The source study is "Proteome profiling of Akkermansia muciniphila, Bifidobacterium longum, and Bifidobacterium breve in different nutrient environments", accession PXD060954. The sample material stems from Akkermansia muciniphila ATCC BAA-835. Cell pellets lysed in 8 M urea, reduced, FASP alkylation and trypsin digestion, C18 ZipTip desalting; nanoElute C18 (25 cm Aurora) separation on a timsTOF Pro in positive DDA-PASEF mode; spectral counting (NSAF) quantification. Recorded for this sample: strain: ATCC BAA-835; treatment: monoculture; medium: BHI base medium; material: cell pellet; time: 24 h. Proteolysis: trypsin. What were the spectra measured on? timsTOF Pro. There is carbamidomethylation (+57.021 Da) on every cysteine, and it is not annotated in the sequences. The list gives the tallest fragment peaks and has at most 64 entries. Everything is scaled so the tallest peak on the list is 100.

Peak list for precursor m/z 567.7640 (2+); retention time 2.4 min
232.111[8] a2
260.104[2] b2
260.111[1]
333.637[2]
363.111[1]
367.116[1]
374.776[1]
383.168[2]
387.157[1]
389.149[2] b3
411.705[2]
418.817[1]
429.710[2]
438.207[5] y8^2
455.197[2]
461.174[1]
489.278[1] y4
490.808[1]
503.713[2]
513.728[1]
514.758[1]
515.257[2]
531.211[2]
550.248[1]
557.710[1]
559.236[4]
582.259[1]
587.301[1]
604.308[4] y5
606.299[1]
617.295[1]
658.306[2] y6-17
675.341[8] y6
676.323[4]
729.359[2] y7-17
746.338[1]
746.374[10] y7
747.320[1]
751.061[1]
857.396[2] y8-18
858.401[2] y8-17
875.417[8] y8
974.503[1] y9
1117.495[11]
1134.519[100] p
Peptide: CVEAADRGEK
Probability: 0.99
Modified residues: only the fixed ones | Elemental formula: C44H75N15O18S | Error: -0.1 ppm | Neutral mass: 1133.513 Da | Order not fixed by the main ion series: R7-K10